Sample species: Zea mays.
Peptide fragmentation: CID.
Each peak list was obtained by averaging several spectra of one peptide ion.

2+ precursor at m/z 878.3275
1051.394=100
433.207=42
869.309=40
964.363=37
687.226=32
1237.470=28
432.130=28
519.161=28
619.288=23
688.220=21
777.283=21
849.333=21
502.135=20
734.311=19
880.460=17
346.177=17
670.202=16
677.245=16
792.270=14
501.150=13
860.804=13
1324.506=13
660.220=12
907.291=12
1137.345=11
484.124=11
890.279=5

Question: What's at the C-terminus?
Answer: R, that is, arginine.

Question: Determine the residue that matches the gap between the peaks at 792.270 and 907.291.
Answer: The spacing comes out at 115.021. That corresponds to aspartate (D), residue mass 115.027.

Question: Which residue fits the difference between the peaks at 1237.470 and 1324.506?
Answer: With a residue mass of 87.032, serine (S) matches the gap of 87.036.

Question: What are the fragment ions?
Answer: 346.177 is y4, 432.130 is b4, 433.207 is y5, 501.150 is b5-H2O, 502.135 is b5-NH3, 519.161 is b5, 619.288 is y6, 687.226 is b6-H2O, 688.220 is b6-H2O 13C, 734.311 is y7, 777.283 is y14²⁺, 792.270 is b7, 849.333 is y8, 869.309 is precursor-H2O²⁺, 907.291 is b8, 964.363 is y9, 1051.394 is y10, 1137.345 is b10, 1237.470 is y11, 1324.506 is y12

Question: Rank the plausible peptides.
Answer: {"SDNDSWSDDDWSGGGR": "99%"}

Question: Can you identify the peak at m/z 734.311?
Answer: What appears at m/z 734.311 is y7, namely the last 7 residues (DWSGGGR), charge 1+.